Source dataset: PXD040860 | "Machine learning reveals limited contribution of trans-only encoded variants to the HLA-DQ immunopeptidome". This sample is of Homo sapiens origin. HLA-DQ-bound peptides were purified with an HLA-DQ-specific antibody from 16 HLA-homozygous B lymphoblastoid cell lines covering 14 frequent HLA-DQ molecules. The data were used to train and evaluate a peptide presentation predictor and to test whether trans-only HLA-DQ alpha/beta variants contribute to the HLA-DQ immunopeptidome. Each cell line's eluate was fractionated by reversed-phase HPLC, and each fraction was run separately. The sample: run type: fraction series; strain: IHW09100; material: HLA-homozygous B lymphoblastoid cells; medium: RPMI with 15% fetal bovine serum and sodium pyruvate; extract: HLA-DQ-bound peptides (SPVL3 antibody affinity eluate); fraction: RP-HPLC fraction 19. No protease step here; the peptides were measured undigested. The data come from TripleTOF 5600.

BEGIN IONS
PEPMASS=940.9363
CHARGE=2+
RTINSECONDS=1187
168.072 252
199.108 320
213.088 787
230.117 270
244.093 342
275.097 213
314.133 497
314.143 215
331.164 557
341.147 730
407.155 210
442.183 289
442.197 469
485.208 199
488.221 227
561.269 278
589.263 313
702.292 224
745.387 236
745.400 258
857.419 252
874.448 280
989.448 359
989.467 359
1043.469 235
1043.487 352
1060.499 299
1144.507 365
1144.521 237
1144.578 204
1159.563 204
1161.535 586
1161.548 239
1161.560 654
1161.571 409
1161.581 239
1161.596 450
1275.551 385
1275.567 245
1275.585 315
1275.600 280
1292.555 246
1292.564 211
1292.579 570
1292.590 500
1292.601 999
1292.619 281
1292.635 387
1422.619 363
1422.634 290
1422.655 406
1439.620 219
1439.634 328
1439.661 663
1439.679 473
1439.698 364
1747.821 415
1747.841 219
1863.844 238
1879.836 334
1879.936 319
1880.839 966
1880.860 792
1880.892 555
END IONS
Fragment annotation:
mz,ion
745.40,y6
874.45,y7 +E
989.47,y8 +D
1060.50,y9 +A
1161.55,y10 +T
1292.59,y11 +M
1439.66,y12 +F
199.11,b2 +TP
314.13,b3 +D
442.20,b4 +Q
589.26,b5 +F
244.09,y2-NH3
857.42,y7-NH3
1043.47,y9-NH3
1144.52,y10-NH3
1275.57,y11-NH3
1422.63,y12-NH3
702.29,b6-H2O
561.27,a5
1880.84,parent
341.15,internal-PDQ
488.22,internal-PDQF
Candidate: TPDQFMTADETRNLQN
Confidence: 99%
Formula: C77H121N23O30S
Theoretical neutral mass: 1879.8370 Da
Error: +11.2 ppm
Matched intensity: 34%
Cleavages seen: 9 of 15
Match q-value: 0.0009
From protein: CD44 antigen (CD44, P16070)
Protein positions: 720-735
Organism: Homo sapiens